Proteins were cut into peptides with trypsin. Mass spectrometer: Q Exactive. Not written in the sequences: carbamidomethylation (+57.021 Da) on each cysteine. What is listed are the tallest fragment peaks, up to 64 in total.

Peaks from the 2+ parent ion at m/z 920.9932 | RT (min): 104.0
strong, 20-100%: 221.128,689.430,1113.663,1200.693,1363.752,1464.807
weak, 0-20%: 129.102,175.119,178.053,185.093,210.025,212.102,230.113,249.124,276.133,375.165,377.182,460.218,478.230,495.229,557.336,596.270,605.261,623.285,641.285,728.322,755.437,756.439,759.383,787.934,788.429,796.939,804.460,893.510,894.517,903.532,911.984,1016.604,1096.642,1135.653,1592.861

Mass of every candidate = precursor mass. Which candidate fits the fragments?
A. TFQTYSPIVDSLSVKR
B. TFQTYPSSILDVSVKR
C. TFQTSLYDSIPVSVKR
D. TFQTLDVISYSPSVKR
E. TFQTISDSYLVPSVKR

Answer A: TFQTYSPIVDSLSVKR.

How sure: 0.99
Explained peaks:
m/z 1113.663: y10
m/z 1200.693: y11
m/z 1363.752: y12
m/z 1464.807: y13
m/z 221.128: a2
m/z 689.430: y6
m/z 903.532: y8
m/z 460.218: b4-H2O
m/z 377.182: b3
m/z 804.460: y7
m/z 478.230: b4
m/z 1592.861: y14
m/z 175.119: y1
m/z 788.429: y14-NH3++
m/z 249.124: b2
m/z 212.102: internal-QT-H2O
m/z 230.113: internal-QT
m/z 623.285: b5-H2O
m/z 796.939: y14++
m/z 787.934: y14-H2O++
m/z 557.336: y10++
m/z 276.133: internal-FQ
m/z 911.984: p-H2O++
m/z 728.322: b6
m/z 1096.642: y10-NH3
m/z 1016.604: y9
m/z 641.285: b5
m/z 185.093: internal-SP